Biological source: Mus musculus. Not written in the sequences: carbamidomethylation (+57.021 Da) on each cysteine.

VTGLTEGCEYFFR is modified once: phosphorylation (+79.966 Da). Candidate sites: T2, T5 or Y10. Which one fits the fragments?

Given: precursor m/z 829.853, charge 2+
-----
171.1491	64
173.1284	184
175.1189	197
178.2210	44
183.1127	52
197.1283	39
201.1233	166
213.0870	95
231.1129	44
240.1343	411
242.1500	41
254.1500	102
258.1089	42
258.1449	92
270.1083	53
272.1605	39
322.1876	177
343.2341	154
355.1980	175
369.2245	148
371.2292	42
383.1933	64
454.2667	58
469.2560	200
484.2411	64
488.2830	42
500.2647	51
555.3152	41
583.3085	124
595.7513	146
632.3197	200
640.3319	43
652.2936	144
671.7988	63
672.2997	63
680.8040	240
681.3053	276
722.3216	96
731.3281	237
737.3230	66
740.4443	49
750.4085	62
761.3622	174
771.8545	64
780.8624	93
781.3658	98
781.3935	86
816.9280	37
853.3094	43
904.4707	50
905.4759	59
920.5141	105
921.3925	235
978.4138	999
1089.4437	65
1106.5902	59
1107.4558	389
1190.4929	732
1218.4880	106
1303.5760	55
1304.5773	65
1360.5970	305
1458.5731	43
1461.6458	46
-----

T5 carries the modification: VTGLT[+79.9663]EGCEYFFR. A modification at T5 accounts for b2 at 201.1233, b3 at 258.1449 and y11 at 1458.5731, whereas one at T2 does not. On the basis of y6 at 921.3925, y7 at 978.4138 and y8 at 1107.4558, the site that fits is T5, not Y10.

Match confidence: 0.99
Ion assignments: 173.13 a2, 175.12 y1, 183.11 b2-H2O, 201.12 b2, 240.13 b3-H2O, 254.15 internal TGL-H2O, 258.14 b3, 272.16 internal TGL, 322.19 y2, 343.23 a4, 371.23 b4, 454.27 b5-H3PO4, 469.26 y3, 583.31 b6-H3PO4, 595.75 y9-H3PO4 2+, 632.32 y4, 640.33 b7-H3PO4, 652.29 y10-H3PO4 2+, 680.80 y11-H3PO4 2+, 681.31 y11-H3PO4 2+ M+1, 731.33 y12-H3PO4 2+, 761.36 y5, 780.86 precursor-H3PO4 2+, 781.37 precursor-H3PO4 2+ M+1, 921.39 y6, 978.41 y7, 1089.44 y8-H2O, 1107.46 y8, 1190.49 y9-H3PO4, 1303.58 y10-H3PO4, 1304.58 y10-H3PO4 M+1, 1360.60 y11-H3PO4, 1458.57 y11, 1461.65 y12-H3PO4